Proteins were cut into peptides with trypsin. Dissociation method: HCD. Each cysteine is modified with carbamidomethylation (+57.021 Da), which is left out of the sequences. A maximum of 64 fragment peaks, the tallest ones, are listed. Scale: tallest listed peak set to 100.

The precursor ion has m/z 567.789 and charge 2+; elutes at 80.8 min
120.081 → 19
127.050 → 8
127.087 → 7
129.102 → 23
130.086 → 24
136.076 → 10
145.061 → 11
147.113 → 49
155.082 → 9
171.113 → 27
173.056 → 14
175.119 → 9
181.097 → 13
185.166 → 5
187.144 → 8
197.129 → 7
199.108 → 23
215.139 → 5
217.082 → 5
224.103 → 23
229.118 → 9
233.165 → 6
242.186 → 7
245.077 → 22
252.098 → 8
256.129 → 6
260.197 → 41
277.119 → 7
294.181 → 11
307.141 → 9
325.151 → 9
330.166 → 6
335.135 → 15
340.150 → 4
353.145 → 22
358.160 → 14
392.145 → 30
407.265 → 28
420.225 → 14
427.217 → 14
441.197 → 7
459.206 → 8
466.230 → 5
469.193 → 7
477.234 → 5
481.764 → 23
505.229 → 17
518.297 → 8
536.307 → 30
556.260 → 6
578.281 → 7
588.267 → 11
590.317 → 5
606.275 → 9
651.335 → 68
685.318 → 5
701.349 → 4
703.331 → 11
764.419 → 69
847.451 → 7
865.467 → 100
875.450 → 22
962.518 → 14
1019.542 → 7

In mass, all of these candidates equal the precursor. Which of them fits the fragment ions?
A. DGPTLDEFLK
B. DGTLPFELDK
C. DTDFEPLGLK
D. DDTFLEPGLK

A - DGPTLDEFLK. Series b and y, matched ions: 11 for A, 6 for B, 4 for C and 3 for D.

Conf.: near certain, 99%
Identified fragments: 120.08 (imm. F); 127.09 (int. GP-CO); 129.10 (y1-H2O); 130.09 (y1-NH3); 145.06 (a2); 147.11 (y1); 155.08 (int. GP); 171.11 (int. PT-CO); 173.06 (b2); 181.10 (int. PT-H2O); 187.14 (int. TL-CO); 197.13 (int. TL-H2O); 199.11 (int. PT); 215.14 (int. TL); 217.08 (int. DE-CO); 229.12 (int. LD); 242.19 (y2-H2O); 245.08 (int. DE); 252.10 (b3-H2O); 256.13 (int. GPT); 260.20 (y2); 277.12 (int. EF); 330.17 (int. TLD); 340.15 (int. LDE-H2O); 353.15 (b4-H2O); 358.16 (int. LDE); 392.15 (int. DEF); 407.27 (y3); 427.22 (int. PTLD); 459.21 (int. TLDE); 466.23 (b5-H2O); 481.76 (y8^2+); 505.23 (int. LDEF); 518.30 (y4-H2O); 536.31 (y4); 556.26 (int. PTLDE); 651.34 (y5); 703.33 (int. PTLDEF); 764.42 (y6); 847.45 (y7-H2O); 865.47 (y7); 962.52 (y8); 1019.54 (y9)